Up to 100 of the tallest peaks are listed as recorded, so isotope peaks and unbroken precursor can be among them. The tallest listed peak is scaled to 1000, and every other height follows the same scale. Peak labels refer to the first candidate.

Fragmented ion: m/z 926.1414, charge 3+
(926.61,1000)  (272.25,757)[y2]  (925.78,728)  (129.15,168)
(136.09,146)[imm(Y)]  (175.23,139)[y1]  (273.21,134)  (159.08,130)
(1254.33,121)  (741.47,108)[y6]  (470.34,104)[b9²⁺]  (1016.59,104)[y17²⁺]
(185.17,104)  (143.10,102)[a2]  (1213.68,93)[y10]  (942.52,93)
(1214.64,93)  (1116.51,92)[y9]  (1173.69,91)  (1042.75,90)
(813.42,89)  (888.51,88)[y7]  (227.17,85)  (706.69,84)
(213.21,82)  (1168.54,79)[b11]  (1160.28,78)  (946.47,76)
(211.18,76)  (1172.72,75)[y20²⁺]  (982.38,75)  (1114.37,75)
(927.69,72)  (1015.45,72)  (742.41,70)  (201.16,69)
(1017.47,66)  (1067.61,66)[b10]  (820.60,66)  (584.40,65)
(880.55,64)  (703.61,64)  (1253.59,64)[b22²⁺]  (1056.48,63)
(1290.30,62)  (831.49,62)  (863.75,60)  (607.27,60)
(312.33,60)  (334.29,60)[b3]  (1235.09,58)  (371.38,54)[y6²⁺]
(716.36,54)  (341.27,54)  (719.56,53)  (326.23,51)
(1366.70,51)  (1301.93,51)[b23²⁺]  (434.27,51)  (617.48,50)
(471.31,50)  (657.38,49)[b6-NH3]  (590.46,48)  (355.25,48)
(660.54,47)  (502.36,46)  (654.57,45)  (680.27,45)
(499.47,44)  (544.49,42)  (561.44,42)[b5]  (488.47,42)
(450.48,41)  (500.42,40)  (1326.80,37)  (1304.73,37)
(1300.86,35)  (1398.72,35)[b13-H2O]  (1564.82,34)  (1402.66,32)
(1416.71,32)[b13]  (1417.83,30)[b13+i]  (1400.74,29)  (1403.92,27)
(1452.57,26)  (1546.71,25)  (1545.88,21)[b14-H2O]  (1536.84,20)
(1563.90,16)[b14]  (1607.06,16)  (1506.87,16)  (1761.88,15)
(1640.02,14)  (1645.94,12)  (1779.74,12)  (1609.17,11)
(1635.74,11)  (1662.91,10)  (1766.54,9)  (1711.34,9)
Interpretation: VAYVQLAHGQTFTFPDLFPEKDPR, probability 99%
Mods: none
Chemical formula: C130H190N32O36
Calculated mass: 2775.4021 Da
Cleavages seen: 14 of 23
Source protein: Large ribosomal subunit protein uL23m (Mrpl23, O35972)
Neutral mass: 2775.402 Da
Order not shown by the fragments: V1-Y3, L6-A7, H8-G9, F12-T13, D16-L17, P19-D22

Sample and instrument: Sample species: Mus musculus. Recorded for this sample: strain: Swiss; material: brain synaptic membrane fraction; time: postnatal day 15; extract: immunoprecipitation, on-bead tryptic digest. Protease: trypsin. Setup: Orbitrap Fusion Lumos, HCD. Expect fragment mass errors of up to 0.5 m/z.